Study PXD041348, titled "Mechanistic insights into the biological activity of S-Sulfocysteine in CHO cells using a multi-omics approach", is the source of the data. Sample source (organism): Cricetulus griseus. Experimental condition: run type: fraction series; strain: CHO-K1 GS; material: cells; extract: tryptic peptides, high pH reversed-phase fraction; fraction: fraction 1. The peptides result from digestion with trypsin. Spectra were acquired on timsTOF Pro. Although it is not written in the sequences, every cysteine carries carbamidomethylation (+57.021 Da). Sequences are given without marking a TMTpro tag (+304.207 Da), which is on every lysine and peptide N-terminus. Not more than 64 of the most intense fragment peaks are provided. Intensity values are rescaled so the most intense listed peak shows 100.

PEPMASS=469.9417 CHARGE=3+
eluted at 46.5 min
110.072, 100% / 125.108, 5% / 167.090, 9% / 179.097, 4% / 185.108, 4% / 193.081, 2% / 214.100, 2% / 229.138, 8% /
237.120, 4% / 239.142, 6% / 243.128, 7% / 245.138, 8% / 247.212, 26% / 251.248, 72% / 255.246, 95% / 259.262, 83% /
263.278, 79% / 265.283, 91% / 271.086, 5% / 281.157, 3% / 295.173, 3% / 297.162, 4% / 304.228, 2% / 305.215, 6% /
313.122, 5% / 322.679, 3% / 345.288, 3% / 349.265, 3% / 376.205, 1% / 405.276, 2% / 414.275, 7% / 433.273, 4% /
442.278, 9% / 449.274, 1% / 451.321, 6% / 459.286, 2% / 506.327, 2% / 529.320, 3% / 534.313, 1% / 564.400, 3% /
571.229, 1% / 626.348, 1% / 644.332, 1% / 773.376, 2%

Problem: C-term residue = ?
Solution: Lysine [K].

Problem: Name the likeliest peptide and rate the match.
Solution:
#1 HSDEALK (95%)

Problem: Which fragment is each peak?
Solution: 451.32 y1+; 564.40 y2+; 442.28 b1+; 644.33 b3+; 773.38 b4+; 414.28 a1+; 110.07 immonium H; 305.22 whole tag

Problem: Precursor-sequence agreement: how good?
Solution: The error is +1.3 ppm, given a calculated m/z of 469.9411.

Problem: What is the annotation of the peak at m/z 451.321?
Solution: The identity of the m/z 451.321 peak is y1+: the last residue (K), charge 1+.

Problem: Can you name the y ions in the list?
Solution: y1 and y2.

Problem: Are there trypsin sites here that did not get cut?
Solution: No missed cleavages.